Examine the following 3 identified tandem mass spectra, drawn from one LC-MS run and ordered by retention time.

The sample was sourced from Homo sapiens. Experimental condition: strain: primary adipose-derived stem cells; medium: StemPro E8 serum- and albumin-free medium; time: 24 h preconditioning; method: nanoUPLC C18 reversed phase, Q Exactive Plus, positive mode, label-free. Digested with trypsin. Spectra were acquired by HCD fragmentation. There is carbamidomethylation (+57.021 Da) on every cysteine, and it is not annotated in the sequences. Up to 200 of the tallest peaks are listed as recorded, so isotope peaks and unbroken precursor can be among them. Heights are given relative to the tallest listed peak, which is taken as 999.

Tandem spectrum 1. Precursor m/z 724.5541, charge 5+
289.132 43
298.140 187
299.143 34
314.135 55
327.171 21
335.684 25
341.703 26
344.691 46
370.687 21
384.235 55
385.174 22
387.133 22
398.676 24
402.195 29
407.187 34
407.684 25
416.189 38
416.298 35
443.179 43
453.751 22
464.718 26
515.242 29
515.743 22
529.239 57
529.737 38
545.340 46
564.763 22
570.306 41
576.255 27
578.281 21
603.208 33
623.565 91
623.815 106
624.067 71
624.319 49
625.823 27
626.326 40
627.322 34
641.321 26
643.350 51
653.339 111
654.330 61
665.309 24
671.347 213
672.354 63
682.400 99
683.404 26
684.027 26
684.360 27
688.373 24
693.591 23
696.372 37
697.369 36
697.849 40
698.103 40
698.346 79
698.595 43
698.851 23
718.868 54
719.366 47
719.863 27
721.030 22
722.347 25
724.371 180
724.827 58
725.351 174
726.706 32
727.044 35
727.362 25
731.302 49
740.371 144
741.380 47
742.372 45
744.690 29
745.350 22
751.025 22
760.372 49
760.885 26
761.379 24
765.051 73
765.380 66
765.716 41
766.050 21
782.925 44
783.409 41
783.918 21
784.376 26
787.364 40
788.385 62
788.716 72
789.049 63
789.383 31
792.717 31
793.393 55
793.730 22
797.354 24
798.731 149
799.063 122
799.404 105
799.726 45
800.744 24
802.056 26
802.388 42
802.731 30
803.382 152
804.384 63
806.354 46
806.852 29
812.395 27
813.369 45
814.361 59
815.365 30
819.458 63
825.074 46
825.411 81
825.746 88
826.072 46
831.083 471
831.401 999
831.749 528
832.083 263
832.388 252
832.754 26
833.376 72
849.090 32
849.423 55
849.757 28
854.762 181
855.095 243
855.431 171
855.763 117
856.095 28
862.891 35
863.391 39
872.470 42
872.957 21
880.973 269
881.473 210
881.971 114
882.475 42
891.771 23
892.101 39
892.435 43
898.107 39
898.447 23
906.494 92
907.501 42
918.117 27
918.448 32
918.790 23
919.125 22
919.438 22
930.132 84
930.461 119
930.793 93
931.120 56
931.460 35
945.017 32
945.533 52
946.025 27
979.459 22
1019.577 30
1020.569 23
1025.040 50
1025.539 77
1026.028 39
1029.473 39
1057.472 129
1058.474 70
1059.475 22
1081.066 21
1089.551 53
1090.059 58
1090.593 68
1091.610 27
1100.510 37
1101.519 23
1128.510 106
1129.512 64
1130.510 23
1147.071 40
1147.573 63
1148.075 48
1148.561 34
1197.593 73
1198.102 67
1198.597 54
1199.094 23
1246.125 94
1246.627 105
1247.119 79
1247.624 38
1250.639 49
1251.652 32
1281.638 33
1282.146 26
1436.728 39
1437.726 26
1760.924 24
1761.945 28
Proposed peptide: NLREGTCPEAPTDECKPVKWCALSHHERLK (almost certain)
Modified residues: only the fixed ones
Protein's organism: Homo sapiens
Residues the ladder does not order: N1-R3, E4-T6, P17-K19, C21-A22, R28-K30
Matched peaks: 289.132: internal CK; 298.140: internal PEA; 299.143: internal PEA iso1; 314.135: internal PTD; 327.171: b6-H2O 2+; 341.703: y5 2+; 384.235: b3; 385.174: internal APTD; 387.133: internal CPE; 407.187: b7-H2O 2+; 416.189: b7 2+; 416.298: y3; 443.179: internal PTDE; 453.751: y7 2+; 464.718: b8 2+; 529.239: b9 2+; 529.737: b9 2+ iso1; 545.340: y4; 564.763: b10 2+; 603.208: internal PTDEC; 625.823: y10 2+; 626.326: y10 2+ iso1; 643.350: a6; 653.339: b6-H2O; 671.347: b6; 672.354: b6 iso1; 682.400: y5; 683.404: y5 iso1; 718.868: y11 2+; 719.366: y11 2+ iso1; 719.863: y11 2+ iso2; 726.706: y17 3+; 727.044: y17 3+ iso1; 731.302: internal PTDECK; 742.372: internal PVKWCA; 765.051: y18 3+; 765.380: y18 3+ iso1; 765.716: y18 3+ iso2; 766.050: y18 3+ iso3; 798.731: y19 3+; 799.063: y19 3+ iso1; 799.404: y19 3+ iso2; 813.369: b7-H2O; 819.458: y6; 831.083: y20 3+; 854.762: y21 3+; 855.095: y21 3+ iso1; 855.431: y21 3+ iso2; 855.763: y21 3+ iso3; 880.973: y14 2+; 881.473: y14 2+ iso1; 881.971: y14 2+ iso2; 882.475: y14 2+ iso3; 906.494: y7; 907.501: y7 iso1; 930.132: y23 3+; 930.461: y23 3+ iso1; 930.793: y23 3+ iso2; 931.120: y23 3+ iso3; 945.017: y15 2+; 1019.577: y8; 1025.040: y16 2+; 1025.539: y16 2+ iso1; 1029.473: a9; 1057.472: b9; 1058.474: b9 iso1; 1059.475: b9 iso2; 1089.551: y17 2+; 1090.059: y17 2+ iso1; 1100.510: a10; 1101.519: a10 iso1; 1128.510: b10; 1129.512: b10 iso1; 1130.510: b10 iso2; 1147.071: y18 2+; 1147.573: y18 2+ iso1; 1148.075: y18 2+ iso2; 1197.593: y19 2+; 1198.102: y19 2+ iso1; 1198.597: y19 2+ iso2; 1199.094: y19 2+ iso3; 1246.125: y20 2+; 1246.627: y20 2+ iso1; 1247.119: y20 2+ iso2; 1247.624: y20 2+ iso3; 1250.639: y10; 1251.652: y10 iso1; 1281.638: y21 2+; 1282.146: y21 2+ iso1; 1436.728: y11; 1437.726: y11 iso1; 1760.924: y14

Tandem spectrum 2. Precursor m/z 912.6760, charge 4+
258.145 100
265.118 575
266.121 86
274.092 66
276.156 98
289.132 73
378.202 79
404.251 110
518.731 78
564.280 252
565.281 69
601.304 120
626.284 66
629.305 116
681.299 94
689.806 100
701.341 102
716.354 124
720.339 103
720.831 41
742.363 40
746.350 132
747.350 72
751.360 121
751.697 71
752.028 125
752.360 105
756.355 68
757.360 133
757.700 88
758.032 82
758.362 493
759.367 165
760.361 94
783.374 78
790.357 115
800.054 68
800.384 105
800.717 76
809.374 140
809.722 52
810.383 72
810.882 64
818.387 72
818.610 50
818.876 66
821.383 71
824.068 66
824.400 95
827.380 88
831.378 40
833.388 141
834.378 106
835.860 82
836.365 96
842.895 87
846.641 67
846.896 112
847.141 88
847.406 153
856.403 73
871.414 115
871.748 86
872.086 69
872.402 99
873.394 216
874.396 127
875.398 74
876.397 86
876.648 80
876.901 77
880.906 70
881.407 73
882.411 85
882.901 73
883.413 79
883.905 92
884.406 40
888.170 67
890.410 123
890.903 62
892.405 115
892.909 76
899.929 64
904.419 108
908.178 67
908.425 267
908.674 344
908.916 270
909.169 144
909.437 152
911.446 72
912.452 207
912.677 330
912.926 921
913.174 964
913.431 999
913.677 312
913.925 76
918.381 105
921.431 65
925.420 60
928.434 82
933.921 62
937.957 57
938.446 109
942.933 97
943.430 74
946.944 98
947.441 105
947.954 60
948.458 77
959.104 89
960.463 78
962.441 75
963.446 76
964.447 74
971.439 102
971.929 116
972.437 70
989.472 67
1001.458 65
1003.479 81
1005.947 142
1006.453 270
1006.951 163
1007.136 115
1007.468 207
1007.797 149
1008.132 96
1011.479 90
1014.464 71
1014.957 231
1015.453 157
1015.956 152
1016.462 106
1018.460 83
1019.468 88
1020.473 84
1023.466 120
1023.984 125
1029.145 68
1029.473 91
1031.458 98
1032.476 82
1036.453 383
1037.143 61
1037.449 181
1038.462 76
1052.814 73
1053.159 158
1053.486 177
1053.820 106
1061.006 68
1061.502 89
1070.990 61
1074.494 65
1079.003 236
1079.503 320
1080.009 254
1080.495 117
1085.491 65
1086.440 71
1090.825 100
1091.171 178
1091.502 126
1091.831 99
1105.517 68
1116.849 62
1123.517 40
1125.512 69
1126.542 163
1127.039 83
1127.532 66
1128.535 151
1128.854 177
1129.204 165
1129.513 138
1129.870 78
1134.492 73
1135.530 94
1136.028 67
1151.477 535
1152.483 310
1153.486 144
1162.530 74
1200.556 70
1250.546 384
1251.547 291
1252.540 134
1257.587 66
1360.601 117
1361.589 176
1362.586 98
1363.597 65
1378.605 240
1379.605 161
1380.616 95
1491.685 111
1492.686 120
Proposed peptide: TYLNHCELHRDACLTGSKIQVDYDGHCKEK (almost certain)
Modified residues: only the fixed ones
Protein's organism: Homo sapiens
Residues the ladder does not order: T1-Y2, C6-E7, A12-C13, E29-K30
Matched peaks: 258.145: y2-H2O; 265.118: b2; 266.121: b2 iso1; 276.156: y2; 289.132: internal CK; 378.202: b3; 404.251: y3; 518.731: y8 2+; 564.280: y4; 565.281: y4 iso1; 629.305: b5; 681.299: y11-NH3 2+; 689.806: y11 2+; 701.341: y5; 720.339: b11 2+; 746.350: y12 2+; 757.360: b19 3+; 757.700: b19 3+ iso1; 758.032: b19 3+ iso2; 758.362: y6; 759.367: y6 iso1; 800.054: b20 3+; 800.384: b20 3+ iso1; 800.717: b20 3+ iso2; 827.380: y21 3+; 835.860: b13 2+; 836.365: b13 2+ iso1; 871.414: b22 3+; 871.748: b22 3+ iso1; 872.086: b22 3+ iso2; 873.394: y7; 874.396: y7 iso1; 875.398: y7 iso2; 882.411: y15 2+; 892.405: b14 2+; 892.909: b14 2+ iso1; 908.178: precursor-H2O 4+; 908.425: precursor-NH3 4+; 908.674: precursor-NH3 4+ iso1; 908.916: precursor-NH3 4+ iso2; 909.169: precursor-NH3 4+ iso3; 912.677: precursor 4+; 912.926: precursor 4+ iso1; 913.174: precursor 4+ iso2; 913.431: precursor 4+ iso3; 918.381: b7; 933.921: b15-H2O 2+; 942.933: b15 2+; 943.430: b15 2+ iso1; 962.441: b16-H2O 2+; 971.439: b16 2+; 989.472: y17 2+; 1005.947: b17-H2O 2+; 1006.453: b17-NH3 2+; 1006.951: b17-NH3 2+ iso1; 1007.136: y25 3+; 1007.468: y25 3+ iso1; 1007.797: y25 3+ iso2; 1008.132: y25 3+ iso3; 1014.957: b17 2+; 1015.453: b17 2+ iso1; 1015.956: b17 2+ iso2; 1016.462: b17 2+ iso3; 1031.458: b8; 1036.453: y8; 1037.449: y8 iso1; 1052.814: y26 3+; 1061.006: y18-NH3 2+; 1061.502: y18-NH3 2+ iso1; 1079.003: b18 2+; 1079.503: b18 2+ iso1; 1080.009: b18 2+ iso2; 1090.825: y27 3+; 1126.542: b19-H2O 2+; 1127.039: b19-H2O 2+ iso1; 1127.532: b19-H2O 2+ iso2; 1128.535: y28 3+; 1135.530: b19 2+; 1136.028: b19 2+ iso1; 1151.477: y9; 1152.483: y9 iso1; 1153.486: y9 iso2; 1162.530: y20 2+; 1250.546: y10; 1251.547: y10 iso1; 1252.540: y10 iso2; 1360.601: y11-H2O; 1361.589: y11-NH3; 1362.586: y11-NH3 iso1; 1363.597: y11-NH3 iso2; 1378.605: y11; 1379.605: y11 iso1; 1380.616: y11 iso2; 1491.685: y12; 1492.686: b12-H2O

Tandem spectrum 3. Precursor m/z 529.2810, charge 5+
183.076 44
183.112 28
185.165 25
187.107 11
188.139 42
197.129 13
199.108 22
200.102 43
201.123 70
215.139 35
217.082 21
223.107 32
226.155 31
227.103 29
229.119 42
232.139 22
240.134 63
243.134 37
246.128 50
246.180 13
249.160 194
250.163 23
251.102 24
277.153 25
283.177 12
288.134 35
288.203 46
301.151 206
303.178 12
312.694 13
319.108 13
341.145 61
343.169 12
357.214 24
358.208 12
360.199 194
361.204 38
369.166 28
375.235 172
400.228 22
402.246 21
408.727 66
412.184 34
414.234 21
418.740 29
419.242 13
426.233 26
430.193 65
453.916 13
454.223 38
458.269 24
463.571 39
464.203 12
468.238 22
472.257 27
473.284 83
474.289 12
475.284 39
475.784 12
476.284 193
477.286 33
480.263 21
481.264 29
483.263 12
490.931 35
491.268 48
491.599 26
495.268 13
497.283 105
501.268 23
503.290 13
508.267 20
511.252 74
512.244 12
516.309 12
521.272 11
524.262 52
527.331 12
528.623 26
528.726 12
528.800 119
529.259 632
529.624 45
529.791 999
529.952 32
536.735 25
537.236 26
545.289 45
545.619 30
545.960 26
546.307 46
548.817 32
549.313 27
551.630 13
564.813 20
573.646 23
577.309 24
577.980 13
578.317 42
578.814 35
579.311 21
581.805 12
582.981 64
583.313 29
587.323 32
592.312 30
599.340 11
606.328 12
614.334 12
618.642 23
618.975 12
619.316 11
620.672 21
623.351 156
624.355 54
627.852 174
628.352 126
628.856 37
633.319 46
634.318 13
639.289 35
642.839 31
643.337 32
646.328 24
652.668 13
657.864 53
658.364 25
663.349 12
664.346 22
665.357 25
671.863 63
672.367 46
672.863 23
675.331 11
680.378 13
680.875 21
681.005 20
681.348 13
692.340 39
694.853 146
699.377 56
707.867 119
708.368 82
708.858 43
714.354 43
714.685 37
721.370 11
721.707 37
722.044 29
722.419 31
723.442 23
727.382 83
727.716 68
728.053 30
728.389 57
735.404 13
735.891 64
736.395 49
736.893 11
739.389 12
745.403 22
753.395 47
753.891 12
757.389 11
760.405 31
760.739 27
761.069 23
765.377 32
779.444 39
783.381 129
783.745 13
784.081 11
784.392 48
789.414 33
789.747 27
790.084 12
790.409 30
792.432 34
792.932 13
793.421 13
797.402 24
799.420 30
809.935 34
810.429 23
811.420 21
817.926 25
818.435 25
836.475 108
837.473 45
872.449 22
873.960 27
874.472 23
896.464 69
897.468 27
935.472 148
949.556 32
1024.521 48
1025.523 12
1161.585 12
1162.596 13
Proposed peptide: LYSVHRPVKQCIHQLCFTSLR (almost certain)
Modified residues: only the fixed ones
Protein's organism: Homo sapiens
Residues the ladder does not order: L1-Y2, H5-I12, L20-R21
Matched peaks: 249.160: a2; 250.163: a2 iso1; 277.153: b2; 288.203: y2; 358.208: y3-NH3; 375.235: y3; 458.269: y4-H2O; 476.284: y4; 477.286: y4 iso1; 582.981: b14 3+; 583.313: b14 3+ iso1; 606.328: y5-NH3; 620.672: b15 3+; 623.351: y5; 624.355: y5 iso1; 727.382: y17 3+; 727.716: y17 3+ iso1; 728.053: y17 3+ iso2; 728.389: y17 3+ iso3; 739.389: b6-NH3; 760.405: y18 3+; 760.739: y18 3+ iso1; 761.069: y18 3+ iso2; 765.377: y6-H2O; 783.381: y6; 784.392: y6 iso1; 789.414: y19 3+; 789.747: y19 3+ iso1; 790.084: y19 3+ iso2; 809.935: b13 2+; 873.960: b14 2+; 896.464: y7; 897.468: y7 iso1; 935.472: y15-NH3 2+; 1024.521: y8; 1025.523: y8 iso1; 1161.585: y9; 1162.596: y9 iso1